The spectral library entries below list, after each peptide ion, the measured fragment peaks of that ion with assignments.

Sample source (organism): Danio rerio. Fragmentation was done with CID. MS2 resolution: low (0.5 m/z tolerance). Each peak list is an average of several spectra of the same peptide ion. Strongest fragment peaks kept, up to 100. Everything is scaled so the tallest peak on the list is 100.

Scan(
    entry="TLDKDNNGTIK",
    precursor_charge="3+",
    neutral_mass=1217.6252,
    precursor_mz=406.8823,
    mzs=[187.0, 188.0, 189.0, 197.0, 215.0, 226.0, 352.2, 360.8, 361.2, 374.2, 375.2, 375.8, 379.4, 383.8, 386.2, 386.6, 389.6, 390.4, 391.6, 392.0, 392.6, 395.2, 395.6, 396.0, 396.8, 397.4, 398.4, 399.2, 400.4, 401.0, 401.4, 409.6, 418.4, 437.0, 445.2, 445.8, 446.2, 485.2, 485.8, 493.8, 494.4, 494.8, 495.4, 502.8, 504.2, 505.0, 550.4, 550.8, 551.4, 559.4, 559.8, 560.8, 564.8, 646.4, 761.4],
    intensities=[25.9, 1.6, 1.0, 1.3, 8.6, 1.6, 1.1, 1.5, 1.9, 1.1, 1.8, 1.8, 1.1, 1.4, 1.1, 1.0, 1.1, 1.6, 2.3, 1.0, 1.0, 2.1, 2.1, 1.4, 1.5, 2.3, 1.5, 1.9, 1.3, 10.3, 6.1, 4.0, 3.1, 1.5, 4.3, 4.3, 1.6, 1.7, 1.8, 12.5, 14.0, 6.2, 2.8, 100.0, 6.6, 1.0, 2.1, 1.2, 1.5, 7.1, 7.4, 1.4, 1.0, 1.2, 3.1],
    annotation=["a2", "", "", "", "b2", "", "", "", "", "", "", "", "", "", "", "", "", "", "", "", "", "", "", "", "", "", "", "", "", "", "", "", "y4", "", "y8^2", "", "", "", "", "y9-H2O^2", "", "", "", "y9^2", "", "", "y10-H2O^2", "", "", "y10^2", "", "", "", "", "y7"]
)
Probability correct: 99%

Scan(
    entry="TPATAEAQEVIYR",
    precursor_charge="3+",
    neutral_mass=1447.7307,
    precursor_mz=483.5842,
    mzs=[175.0, 199.8, 228.8, 258.0, 275.6, 312.0, 321.6, 322.0, 329.0, 338.2, 339.2, 385.2, 385.6, 386.2, 422.2, 431.2, 441.6, 442.2, 450.2, 450.6, 451.2, 452.2, 453.2, 455.0, 459.2, 466.6, 467.4, 471.4, 472.0, 472.8, 473.2, 474.2, 474.8, 475.2, 475.8, 476.8, 477.6, 478.2, 478.8, 491.4, 499.6, 500.2, 501.2, 516.4, 542.4, 550.4, 551.4, 552.4, 556.2, 556.8, 557.2, 568.4, 571.2, 572.2, 624.8, 637.8, 638.4, 641.8, 642.4, 678.8, 679.4, 680.4, 735.4, 736.4, 770.4, 771.4, 899.4, 900.4, 901.6, 998.4, 999.6],
    intensities=[4.7, 5.0, 4.2, 6.3, 6.1, 9.2, 11.5, 3.0, 7.7, 27.9, 6.7, 3.9, 13.0, 8.3, 8.8, 5.9, 7.1, 4.3, 58.3, 15.0, 88.6, 15.3, 5.7, 3.4, 4.8, 5.6, 8.3, 5.6, 6.6, 5.0, 6.9, 100.0, 49.8, 23.4, 10.7, 9.3, 33.6, 13.4, 5.8, 3.1, 26.5, 30.0, 6.5, 3.2, 4.3, 33.5, 11.0, 4.4, 31.4, 17.8, 6.2, 4.3, 14.2, 9.0, 3.9, 9.1, 5.4, 4.3, 10.2, 10.2, 31.8, 8.5, 6.5, 5.7, 11.8, 4.6, 24.5, 8.4, 4.0, 4.5, 3.6],
    annotation=["", "", "", "", "", "", "b7^2", "", "", "y2", "", "", "b8^2", "", "", "", "", "b5", "b9^2", "", "y3", "y3 13C", "", "", "", "", "", "", "", "", "", "", "", "", "", "", "prec-H2O^3", "", "", "", "", "b10^2", "", "", "", "y4", "y4 13C", "", "b11^2", "", "", "", "b6", "", "", "b12^2", "", "", "b7", "", "y5", "y5 13C", "", "", "b8", "b8 13C", "b9", "b9 13C", "", "b10", "b10 13C"]
)
Probability correct: 99%

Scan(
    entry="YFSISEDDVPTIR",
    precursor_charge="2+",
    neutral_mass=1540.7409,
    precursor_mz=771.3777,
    mzs=[283.2, 288.2, 311.0, 380.0, 381.0, 398.0, 449.2, 465.2, 468.4, 469.2, 486.2, 487.2, 488.2, 493.2, 580.2, 581.0, 585.4, 607.4, 607.8, 629.2, 685.4, 691.2, 699.2, 700.4, 701.4, 710.2, 715.8, 720.2, 728.4, 737.8, 740.0, 742.0, 742.8, 757.0, 759.6, 760.2, 760.8, 762.4, 763.4, 764.0, 764.4, 765.8, 815.6, 816.2, 838.4, 839.4, 891.4, 892.4, 911.4, 932.8, 944.4, 957.6, 960.4, 1012.0, 1020.4, 1030.4, 1031.4, 1032.4, 1033.6, 1034.4, 1038.4, 1039.4, 1040.2, 1040.6, 1056.4, 1057.6, 1068.6, 1078.4, 1144.6, 1231.6, 1232.6, 1349.8],
    intensities=[4.6, 3.3, 4.2, 7.3, 4.4, 3.7, 5.8, 5.5, 5.7, 5.7, 100.0, 22.8, 4.4, 3.4, 6.1, 3.1, 8.5, 5.1, 5.6, 4.1, 3.1, 5.2, 3.0, 5.5, 3.6, 2.6, 7.7, 4.4, 5.6, 3.9, 5.2, 3.5, 5.6, 5.3, 4.7, 8.6, 3.1, 10.1, 5.5, 5.9, 10.3, 12.6, 9.4, 4.3, 3.9, 3.3, 8.7, 7.2, 8.2, 3.8, 13.9, 7.6, 3.9, 3.5, 4.2, 4.2, 25.0, 14.4, 6.1, 2.9, 16.7, 8.9, 2.8, 2.8, 22.3, 7.2, 5.1, 4.6, 6.4, 8.7, 7.9, 3.1],
    annotation=["a2", "y2", "b2", "b3-H2O", "", "", "", "", "", "", "y4", "y4 13C", "", "b4-H2O", "b5-H2O", "", "y5", "", "", "", "", "", "", "y6", "", "", "", "", "", "", "", "", "", "", "", "", "", "prec-H2O^2", "", "", "", "", "y7", "", "", "", "", "", "", "", "y8", "", "", "", "", "", "y9", "y9 13C", "", "", "b9-H2O", "b9-H2O 13C", "", "", "b9", "b9 13C", "", "", "y10", "y11", "y11 13C", ""]
)
Probability correct: 99%

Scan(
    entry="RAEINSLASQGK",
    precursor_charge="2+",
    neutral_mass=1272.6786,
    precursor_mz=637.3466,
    mzs=[204.0, 228.0, 314.6, 315.2, 327.2, 339.2, 354.2, 357.2, 358.2, 365.2, 366.2, 367.2, 384.2, 419.2, 453.2, 455.2, 470.4, 471.2, 472.4, 473.4, 489.2, 490.4, 540.8, 564.2, 564.8, 583.8, 584.4, 585.4, 603.4, 611.2, 618.4, 619.4, 619.8, 620.4, 620.8, 625.2, 626.2, 627.8, 628.4, 628.8, 629.2, 629.8, 630.4, 631.8, 632.4, 633.4, 634.4, 654.2, 671.4, 672.4, 690.4, 691.4, 710.8, 711.4, 711.8, 712.4, 756.6, 766.4, 767.4, 784.4, 785.6, 786.4, 804.4, 810.4, 827.6, 828.6, 829.6, 838.6, 855.6, 856.6, 857.4, 872.6, 873.4, 914.6, 917.6, 918.6, 925.6, 942.6, 943.6, 1042.6, 1043.6, 1052.6, 1053.6, 1070.6, 1071.6, 1110.6, 1127.6, 1128.6, 1129.6, 1145.6],
    intensities=[11.2, 6.3, 9.5, 10.0, 4.7, 8.4, 6.0, 11.0, 4.8, 4.7, 8.7, 6.1, 10.3, 22.0, 5.0, 8.0, 7.6, 13.4, 10.7, 6.0, 9.3, 11.9, 5.0, 5.5, 5.2, 8.7, 16.3, 11.6, 7.9, 12.1, 5.4, 11.0, 15.6, 16.0, 3.8, 4.9, 7.0, 14.8, 34.0, 100.0, 46.3, 14.9, 6.5, 5.1, 9.7, 9.7, 8.5, 4.8, 10.9, 8.8, 6.7, 6.3, 45.7, 37.7, 18.8, 7.5, 13.7, 7.3, 7.9, 37.3, 11.5, 6.1, 8.1, 6.1, 14.7, 7.8, 4.7, 5.7, 62.9, 22.8, 8.4, 10.7, 7.2, 3.8, 13.9, 5.4, 8.2, 22.5, 7.5, 6.0, 5.3, 4.6, 10.6, 30.3, 17.7, 6.2, 25.5, 10.7, 7.4, 12.8],
    annotation=["", "", "", "y3-NH3", "", "b3-H2O", "", "b3", "", "", "", "", "", "y4", "", "", "b4", "", "", "", "", "y5", "", "", "", "", "b5", "", "y6", "", "", "", "", "", "", "", "", "", "", "prec-H2O^2", "prec-NH3^2", "", "", "", "", "", "", "", "b6", "", "y7", "", "", "", "", "", "", "b7-H2O", "b7-NH3", "b7", "b7 13C", "", "y8", "", "", "", "", "", "b8", "b8 13C", "", "", "", "a9", "y9", "y9 13C", "b9-NH3", "b9", "b9 13C", "a10", "", "b10-H2O", "b10-NH3", "b10", "b10 13C", "b11-NH3", "b11", "b11 13C", "", ""]
)
Probability correct: 99%

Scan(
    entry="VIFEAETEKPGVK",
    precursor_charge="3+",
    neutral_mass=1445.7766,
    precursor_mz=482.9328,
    mzs=[185.0, 185.8, 213.0, 213.8, 380.2, 479.8, 528.4, 535.6, 544.2, 544.8, 608.8, 609.2, 617.8, 618.2, 619.2, 674.4, 674.8, 675.2, 736.4],
    intensities=[7.5, 1.2, 5.3, 1.1, 1.4, 1.6, 1.4, 1.1, 3.0, 3.1, 1.2, 1.4, 100.0, 75.7, 8.6, 3.2, 3.6, 1.5, 1.0],
    annotation=["a2", "", "b2", "", "", "", "", "", "y10^2", "", "", "", "y11^2", "", "", "", "y12^2", "", ""]
)
Probability correct: 99%

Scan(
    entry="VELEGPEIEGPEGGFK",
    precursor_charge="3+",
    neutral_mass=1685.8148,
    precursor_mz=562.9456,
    mzs=[229.0, 243.0, 317.6, 318.2, 319.2, 342.2, 342.8, 346.2, 346.6, 347.2, 401.8, 408.2, 410.8, 420.2, 434.4, 434.8, 435.2, 443.4, 467.4, 467.8, 471.4, 472.2, 489.8, 490.4, 497.8, 498.8, 499.2, 499.8, 505.6, 508.2, 508.8, 511.8, 512.4, 518.0, 519.0, 519.4, 523.4, 525.2, 526.4, 527.4, 527.8, 528.4, 529.6, 532.2, 537.4, 539.8, 543.4, 545.2, 546.4, 547.0, 547.4, 549.6, 550.8, 551.8, 552.4, 553.4, 554.2, 555.0, 555.8, 556.4, 557.0, 557.8, 583.4, 600.4, 608.8, 609.4, 609.8, 631.4, 634.4, 635.4, 636.0, 645.4, 655.4, 656.2, 657.4, 670.2, 672.8, 673.4, 673.8, 674.2, 691.4, 692.4, 693.4, 736.4, 753.8, 754.4, 755.4, 757.4, 762.0, 770.4, 770.8, 771.4, 803.4, 820.4, 821.4, 867.4, 868.4, 869.4, 996.6, 997.6],
    intensities=[9.0, 7.8, 11.7, 8.3, 6.9, 12.0, 8.3, 39.3, 14.7, 9.1, 8.7, 12.2, 13.6, 7.1, 21.2, 13.4, 7.4, 7.0, 10.9, 13.2, 35.6, 12.0, 8.1, 10.2, 11.6, 43.6, 24.0, 13.7, 9.8, 7.7, 9.1, 7.6, 11.0, 9.2, 8.7, 8.1, 9.4, 8.9, 26.1, 37.8, 16.7, 13.5, 11.6, 13.8, 8.4, 8.8, 7.1, 9.4, 12.5, 11.6, 14.2, 10.5, 8.0, 14.5, 28.6, 14.7, 13.9, 18.9, 18.9, 19.8, 18.3, 13.4, 9.3, 8.2, 19.5, 16.4, 6.8, 9.9, 45.9, 19.6, 9.6, 7.0, 9.2, 7.3, 7.3, 7.7, 6.6, 8.2, 7.1, 7.9, 100.0, 38.3, 12.8, 8.8, 12.5, 31.1, 11.9, 9.6, 8.0, 14.1, 14.9, 14.5, 6.9, 17.6, 9.5, 17.1, 10.8, 9.3, 10.9, 9.4],
    annotation=["", "", "", "", "", "b3", "", "y7^2", "", "", "", "y4", "y8^2", "", "b8^2", "", "", "", "y9^2", "", "b4", "b4 13C", "", "", "", "b9^2", "", "", "", "", "", "", "", "", "", "", "", "", "", "b10^2", "", "", "", "", "y5", "", "", "", "", "", "", "", "", "", "", "", "", "", "", "", "", "", "", "", "y12^2", "", "", "", "y6", "y6 13C", "", "", "", "", "", "", "", "y13^2 or y7-H2O", "", "", "y7", "y7 13C", "", "b7-H2O", "", "b7", "b7 13C", "", "", "", "", "", "y8-NH3", "y8", "y8 13C", "b8", "b8 13C", "", "b9", ""]
)
Probability correct: 99%